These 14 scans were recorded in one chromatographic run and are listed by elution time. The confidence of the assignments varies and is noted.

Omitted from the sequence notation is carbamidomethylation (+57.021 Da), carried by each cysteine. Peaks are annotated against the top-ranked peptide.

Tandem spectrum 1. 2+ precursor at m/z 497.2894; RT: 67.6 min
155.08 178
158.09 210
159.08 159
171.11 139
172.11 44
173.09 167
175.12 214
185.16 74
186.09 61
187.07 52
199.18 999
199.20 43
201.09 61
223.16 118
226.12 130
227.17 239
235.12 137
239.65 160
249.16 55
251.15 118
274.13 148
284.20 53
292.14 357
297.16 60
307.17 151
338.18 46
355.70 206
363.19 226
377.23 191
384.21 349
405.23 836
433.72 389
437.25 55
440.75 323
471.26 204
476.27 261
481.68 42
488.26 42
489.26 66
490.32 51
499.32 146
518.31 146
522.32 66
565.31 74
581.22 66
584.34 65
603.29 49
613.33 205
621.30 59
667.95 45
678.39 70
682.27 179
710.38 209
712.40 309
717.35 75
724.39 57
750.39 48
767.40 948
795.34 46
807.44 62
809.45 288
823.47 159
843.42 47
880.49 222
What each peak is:
  155.08 int(GP)
  171.11 int(LG)
  199.18 a2+
  223.16 int(HI-CO)
  227.17 b2+
  235.12 int(PH)
  251.15 int(HI)
  284.20 b3+
  292.14 int(GPH)
  307.17 y5++
  338.18 int(HIS)
  355.70 y6++
  363.19 y3+
  384.21 y7++
  405.23 int(LGPH)
  440.75 y8++
  476.27 y4+
  490.32 a5+
  518.31 b5+
  613.33 y5+
  710.38 y6+
  750.39 y7-NH3+
  767.40 y7+
  880.49 y8+
Peptide: LLGPHISEK
ID confidence: 0.99
Modifications: none; Elemental formula: C45H76N12O13; Protein: Large ribosomal subunit protein uL23 (rplW, Q9HWD7); Species: Pseudomonas aeruginosa; Termini: one end was not made by the enzyme

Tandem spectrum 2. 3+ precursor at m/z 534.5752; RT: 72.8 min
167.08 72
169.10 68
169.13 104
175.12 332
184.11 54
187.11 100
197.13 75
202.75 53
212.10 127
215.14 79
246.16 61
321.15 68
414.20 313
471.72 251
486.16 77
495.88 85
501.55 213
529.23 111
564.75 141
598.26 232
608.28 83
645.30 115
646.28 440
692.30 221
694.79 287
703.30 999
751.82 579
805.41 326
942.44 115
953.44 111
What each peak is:
  169.13 a2+
  175.12 y1+
  184.11 int(PN-CO)
  197.13 b2+
  212.10 int(PN)
  215.14 int(LT)
  471.72 y8++
  501.55 y13+++
  529.23 y9++
  564.75 y10++
  646.28 y11++
  694.79 y12-NH3++
  703.30 y12++
  751.82 y13++
  805.41 y7+
  942.44 y8+
Peptide: VPNYADDSLTQNSR with a sodium ion in place of a proton (+21.982 Da); the site is not settled
ID confidence: 0.90
Protein: Phosphoenolpyruvate carboxykinase (ATP) (pckA, Q9HTZ7); Species: Pseudomonas aeruginosa

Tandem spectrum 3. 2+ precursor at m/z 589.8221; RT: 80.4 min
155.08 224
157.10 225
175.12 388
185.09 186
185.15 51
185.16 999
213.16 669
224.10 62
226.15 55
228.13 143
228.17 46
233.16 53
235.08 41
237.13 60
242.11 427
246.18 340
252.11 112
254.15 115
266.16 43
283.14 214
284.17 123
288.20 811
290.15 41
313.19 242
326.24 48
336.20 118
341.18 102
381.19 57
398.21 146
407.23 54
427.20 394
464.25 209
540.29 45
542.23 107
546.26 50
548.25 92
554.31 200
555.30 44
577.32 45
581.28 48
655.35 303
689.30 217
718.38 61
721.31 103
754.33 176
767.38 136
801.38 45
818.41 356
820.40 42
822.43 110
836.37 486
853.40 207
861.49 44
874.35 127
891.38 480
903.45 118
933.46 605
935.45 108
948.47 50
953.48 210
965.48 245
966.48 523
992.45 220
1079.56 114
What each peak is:
  185.16 a2+
  213.16 b2+
  266.16 y2-H2O+
  284.17 y2+
  381.19 y3-NH3+
  398.21 y3+
  554.31 y5+
  655.35 y6+
  801.38 y7-NH3+
  818.41 y7+
  965.48 y8+
  966.48 y8+ M+1
Peptide: VLFYTGVNHK at M+1
ID confidence: 0.90
Modifications: none; Elemental formula: C56H84N14O14

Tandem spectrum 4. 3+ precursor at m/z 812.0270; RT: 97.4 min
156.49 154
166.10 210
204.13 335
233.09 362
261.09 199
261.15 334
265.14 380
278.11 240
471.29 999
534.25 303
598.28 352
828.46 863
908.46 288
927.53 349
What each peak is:
  204.13 y2+
  261.09 b2-NH3+
  278.11 b2+
  534.25 y5+
  598.28 int(PDKDAA)
  908.46 y8+
Peptide: YNPDKDAAPYM(ox)QDFQVDTNGK at M+1
ID confidence: 0.60

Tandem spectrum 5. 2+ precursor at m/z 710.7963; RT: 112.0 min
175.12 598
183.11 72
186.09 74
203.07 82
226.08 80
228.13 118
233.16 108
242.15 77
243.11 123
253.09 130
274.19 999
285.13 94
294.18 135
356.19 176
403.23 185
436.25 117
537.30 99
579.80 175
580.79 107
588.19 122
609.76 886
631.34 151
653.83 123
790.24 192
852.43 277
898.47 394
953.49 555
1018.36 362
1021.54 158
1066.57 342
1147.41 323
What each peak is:
  175.12 y1+
  203.07 b2+
  274.19 y2+
  403.23 y3+
  588.19 b5+
  609.76 y10++
  631.34 y5+
  790.24 b7+
  1018.36 b9+
  1147.41 b10+
Peptide: SDSFESDLDEVR with a sodium ion in place of a proton (+21.982 Da) (unlocalised)
ID confidence: 0.90
Protein: Tyrosine porin OpdT (opdT, Q9I0X7); Species: Pseudomonas aeruginosa

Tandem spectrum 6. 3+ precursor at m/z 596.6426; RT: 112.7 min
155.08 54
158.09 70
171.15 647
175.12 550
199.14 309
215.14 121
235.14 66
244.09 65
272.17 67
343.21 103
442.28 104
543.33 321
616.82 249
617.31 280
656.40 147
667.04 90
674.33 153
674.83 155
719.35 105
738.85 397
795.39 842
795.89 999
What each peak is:
  155.08 int(PG)
  158.09 y1-NH3+
  171.15 a2+
  175.12 y1+
  199.14 b2+
  215.14 int(IT)
  272.17 y5++
  343.21 y3+
  442.28 y4+
  543.33 y5+
  616.82 y12++
  617.31 y12++ M+1
  656.40 y6+
  674.33 y13++
  674.83 y13++ M+1
  738.85 y14++
  795.39 y15++
  795.89 y15++ M+1
Peptide: VVLEDAAEPGEITVPAR plus a sodium ion in place of a proton (+21.982 Da), site not determined
ID confidence: 0.90
Protein: Beta sliding clamp (dnaN, Q9I7C4); Species: Pseudomonas aeruginosa

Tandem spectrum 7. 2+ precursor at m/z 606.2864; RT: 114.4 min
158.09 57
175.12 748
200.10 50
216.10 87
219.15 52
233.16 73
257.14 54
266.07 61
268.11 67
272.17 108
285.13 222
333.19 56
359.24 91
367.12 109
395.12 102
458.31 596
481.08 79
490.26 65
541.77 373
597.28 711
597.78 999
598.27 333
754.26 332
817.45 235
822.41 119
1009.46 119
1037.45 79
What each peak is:
  158.09 y1-NH3+
  175.12 y1+
  266.07 b2+
  359.24 y3+
  367.12 a3+
  395.12 b3+
  458.31 y4+
  597.28 precursor-H2O++
  597.78 precursor-NH3++
  754.26 b6+
  817.45 y7+
  1009.46 a9+
  1037.45 b9+
Peptide: ENEPFDVALR, carrying a sodium ion in place of a proton (+21.982 Da) at an undetermined site
ID confidence: 0.90
Protein: Small ribosomal subunit protein bS21 (rpsU, Q9I5V8); Species: Pseudomonas aeruginosa

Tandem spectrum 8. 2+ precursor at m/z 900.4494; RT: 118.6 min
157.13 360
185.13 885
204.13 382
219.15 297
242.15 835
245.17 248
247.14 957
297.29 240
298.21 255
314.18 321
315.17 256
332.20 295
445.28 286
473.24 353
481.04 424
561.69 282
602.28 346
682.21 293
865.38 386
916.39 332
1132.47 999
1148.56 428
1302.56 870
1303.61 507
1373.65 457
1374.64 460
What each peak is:
  157.13 a2+
  185.13 b2+
  242.15 int(LQ)
  298.21 b3+
  473.24 y3+
  602.28 y4+
  916.39 y7+
  1132.47 y9+
  1302.56 y11+
  1373.65 y12+
Peptide: ALLQAGLSEDQAEYYK at M+1
ID confidence: 0.99
Modifications: none; Elemental formula: C80H123N19O28; Protein: Haem-oxygenase-associated N-terminal helices domain-containing protein (PA3518, Q9HY91); Species: Pseudomonas aeruginosa

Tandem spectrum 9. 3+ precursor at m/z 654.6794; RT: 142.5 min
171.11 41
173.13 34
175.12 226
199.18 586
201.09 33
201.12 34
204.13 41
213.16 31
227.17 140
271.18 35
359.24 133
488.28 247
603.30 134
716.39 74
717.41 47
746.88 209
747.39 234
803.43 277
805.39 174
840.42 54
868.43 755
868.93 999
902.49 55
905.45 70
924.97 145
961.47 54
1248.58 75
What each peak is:
  171.11 int(IG)
  173.13 int(SI-CO)
  175.12 y1+
  199.18 a2+
  201.09 int(EA)
  201.12 int(SI)
  227.17 b2+
  271.18 y2-NH3+
  359.24 y3+
  488.28 y4+
  603.30 y5+
  716.39 y6+
  803.43 y7+
  868.43 y17++
  868.93 y17++ M+1
  902.49 y8+
  924.97 y18++
  961.47 b10+
Peptide: LIGADGQQVGVVSIDEAIR with a sodium ion in place of a proton (+21.982 Da) (unlocalised)
ID confidence: 0.90
Protein: Translation initiation factor IF-3 (infC, Q9I0A0); Species: Pseudomonas aeruginosa

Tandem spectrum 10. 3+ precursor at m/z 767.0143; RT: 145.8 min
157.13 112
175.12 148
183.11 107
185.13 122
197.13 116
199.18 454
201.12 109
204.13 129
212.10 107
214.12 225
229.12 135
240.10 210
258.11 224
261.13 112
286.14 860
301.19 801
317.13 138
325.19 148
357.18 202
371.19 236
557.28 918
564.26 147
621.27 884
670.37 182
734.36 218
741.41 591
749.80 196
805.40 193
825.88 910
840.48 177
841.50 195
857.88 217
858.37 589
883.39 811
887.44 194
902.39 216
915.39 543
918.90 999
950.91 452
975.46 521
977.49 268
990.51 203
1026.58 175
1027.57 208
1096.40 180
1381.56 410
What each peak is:
  175.12 y1+
  286.14 b3+
  357.18 int(LADG)
  557.28 y5-CH4SO+
  564.26 y4+
  621.27 y5+
  670.37 y6-CH4SO+
  734.36 y6+
  805.40 y7+
  825.88 y16-CH4SO++
  857.88 y16++
  883.39 y17-CH4SO++
  915.39 y17++
  950.91 y18++
  1381.56 b14+
Peptide: GDILADGPSTDMGELALGQNM(ox)R, carrying a sodium ion in place of a proton (+21.982 Da) at an undetermined site
ID confidence: 0.40

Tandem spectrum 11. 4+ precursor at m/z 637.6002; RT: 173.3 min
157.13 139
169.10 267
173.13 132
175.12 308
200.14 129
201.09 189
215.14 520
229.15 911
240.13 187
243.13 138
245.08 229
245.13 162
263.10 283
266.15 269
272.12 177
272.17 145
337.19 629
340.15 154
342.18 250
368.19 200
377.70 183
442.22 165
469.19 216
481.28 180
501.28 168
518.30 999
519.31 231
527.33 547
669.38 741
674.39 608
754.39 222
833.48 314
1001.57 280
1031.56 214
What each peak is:
  157.13 a2+
  175.12 y1+
  240.13 int(APA)
  266.15 int(APP)
  272.12 int(AAE)
  337.19 int(AAPP)
  368.19 int(PAAGA)
  481.28 b6+
  501.28 y9++
  518.30 y4+
  669.38 y13++
  833.48 y7+
  1001.57 y9+
Peptide: LAPAAGAIMAAEAAPPAAPATTLPFVR at M+1
ID confidence: 0.60

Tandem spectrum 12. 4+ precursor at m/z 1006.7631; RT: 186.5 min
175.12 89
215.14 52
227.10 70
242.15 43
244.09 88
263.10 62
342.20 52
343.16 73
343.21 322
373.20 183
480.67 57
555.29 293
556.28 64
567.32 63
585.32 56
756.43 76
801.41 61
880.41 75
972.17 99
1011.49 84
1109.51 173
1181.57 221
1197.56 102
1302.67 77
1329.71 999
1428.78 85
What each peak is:
  175.12 y1+
  263.10 b2+
  342.20 int(VEL)
  343.16 int(VDQ)
  343.21 y3+
  555.29 y5+
  1011.49 y9+
  1302.67 b12+
Peptide: FDTVVELDAAQIKPQVSWGTSPEMVLAVDQNVPDPAR at M+1
ID confidence: 0.60

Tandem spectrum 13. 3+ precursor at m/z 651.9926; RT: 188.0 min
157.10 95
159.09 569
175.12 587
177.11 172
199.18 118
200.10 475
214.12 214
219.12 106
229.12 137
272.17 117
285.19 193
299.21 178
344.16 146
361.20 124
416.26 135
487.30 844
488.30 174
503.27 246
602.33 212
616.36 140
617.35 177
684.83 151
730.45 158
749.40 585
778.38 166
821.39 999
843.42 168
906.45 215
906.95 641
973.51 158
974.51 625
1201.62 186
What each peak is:
  175.12 y1+
  200.10 b3+
  229.12 int(EV)
  416.26 y3+
  487.30 y4+
  602.33 y5+
  684.83 y11++
  749.40 y6+
  821.39 y14++
  906.45 y16++
  973.51 y8-NH3+
Peptide: AAGLSGEVEQQLFDALQR + a sodium ion in place of a proton (+21.982 Da) (site open)
ID confidence: 0.90
Protein: ATP phosphoribosyltransferase regulatory subunit (hisZ, Q9HUM5); Species: Pseudomonas aeruginosa

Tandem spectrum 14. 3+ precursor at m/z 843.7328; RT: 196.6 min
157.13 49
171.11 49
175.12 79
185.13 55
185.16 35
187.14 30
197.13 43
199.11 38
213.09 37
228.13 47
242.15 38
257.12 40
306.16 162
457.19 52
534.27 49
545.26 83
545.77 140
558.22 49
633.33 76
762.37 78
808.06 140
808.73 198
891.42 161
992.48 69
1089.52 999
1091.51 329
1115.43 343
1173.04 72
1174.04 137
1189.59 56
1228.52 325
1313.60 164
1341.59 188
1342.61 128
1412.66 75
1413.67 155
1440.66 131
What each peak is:
  157.13 a2+
  171.11 int(PT-CO)
  175.12 y1+
  185.13 b2+
  197.13 int(VP)
  199.11 int(PT)
  242.15 b3+
  306.16 y2+
  457.19 int(PTEE)
  534.27 y4+
  545.26 y9++
  633.33 y5+
  762.37 y6+
  891.42 y7+
  992.48 y8+
  1089.52 y9+
  1115.43 b10+
  1173.04 y20++
  1228.52 b11+
  1313.60 a12+
  1341.59 b12+
  1412.66 a13+
  1440.66 b13+
Peptide: LAGMEEEFGEILVPTEEVVEMR plus a sodium ion in place of a proton (+21.982 Da), site not determined
ID confidence: 0.90
Protein: Transcription termination/antitermination protein NusG (nusG, Q9HWC4); Species: Pseudomonas aeruginosa

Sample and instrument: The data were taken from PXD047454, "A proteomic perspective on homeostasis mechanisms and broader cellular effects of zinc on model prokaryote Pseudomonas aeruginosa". Organism(s): Pseudomonas aeruginosa PAO1. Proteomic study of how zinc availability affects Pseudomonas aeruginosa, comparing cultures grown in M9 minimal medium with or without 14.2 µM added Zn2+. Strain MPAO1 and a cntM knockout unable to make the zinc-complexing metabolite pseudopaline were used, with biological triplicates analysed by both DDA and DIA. Recorded for this sample: material: cells; medium: M9 minimal medium; time: 16 h (mid-log phase). Protease used: trypsin. Measurements were performed with Q Exactive as the instrument.